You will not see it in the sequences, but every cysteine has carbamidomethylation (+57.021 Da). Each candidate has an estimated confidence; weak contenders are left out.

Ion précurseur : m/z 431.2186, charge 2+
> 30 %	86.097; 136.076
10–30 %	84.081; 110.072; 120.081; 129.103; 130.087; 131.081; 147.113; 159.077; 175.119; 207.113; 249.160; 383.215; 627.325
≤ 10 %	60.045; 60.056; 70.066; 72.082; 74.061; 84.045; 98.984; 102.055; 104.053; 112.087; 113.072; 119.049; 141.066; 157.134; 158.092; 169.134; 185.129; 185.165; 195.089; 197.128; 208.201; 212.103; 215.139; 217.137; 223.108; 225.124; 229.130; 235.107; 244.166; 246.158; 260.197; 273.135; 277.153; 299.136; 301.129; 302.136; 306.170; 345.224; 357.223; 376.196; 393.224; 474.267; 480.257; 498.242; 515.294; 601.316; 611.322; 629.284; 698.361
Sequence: YAFSFAR (99%)
Modifications: none
Theoretical neutral mass: 860.4181 Da
Explained intensity: 40%
Bond coverage: 6 of 6
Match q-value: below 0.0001
Protein: Brevican core protein (BCAN, P41725)
Protein positions: 168-174
Observed mass: 860.423 Da
Order not fixed by the main ion series: none
Annotation: 60.045 is imm. S, 112.087 is imm. R-NH3, 120.081 is imm. F, 136.076 is imm. Y, 158.092 is y(1)-NH3, 175.119 is y(1), 207.113 is a(2), 229.130 is y(2)-NH3, 235.107 is b(2), 246.158 is y(2), 376.196 is y(3)-NH3, 393.224 is y(3), 480.257 is y(4), 627.325 is y(5), 698.361 is y(6)

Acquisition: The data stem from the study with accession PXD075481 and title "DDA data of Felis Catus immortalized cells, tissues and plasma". Biological source: Felis catus. Conditions of this sample: material: brain tissue; health: healthy. Protease: trypsin. Spectra from Q Exactive HF, fragmentation method HCD.